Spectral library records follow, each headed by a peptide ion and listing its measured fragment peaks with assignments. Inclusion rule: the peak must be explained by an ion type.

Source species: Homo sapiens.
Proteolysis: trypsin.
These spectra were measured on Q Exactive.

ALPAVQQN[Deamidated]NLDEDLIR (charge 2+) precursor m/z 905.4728
(1625.811;100) [y14+] (1457.707;8) [y12+] (1358.647;27) [y11+]
(1341.630;26) [y11-NH3+] (1230.588;33) [y10+] (1102.536;43) [y9+]
(987.508;31) [y8+] (804.903;7) [y14-NH3++] (760.381;8) [y6+]
(671.321;5) [y11-NH3++] (645.351;7) [y5+] (401.286;5) [y3+]
(396.223;12) [internal PAVQ] (356.191;4) [internal VQQ] (268.166;15) [internal PAV]
(175.119;14) [y1+] (157.133;4) [a2+]
Probability: 0.98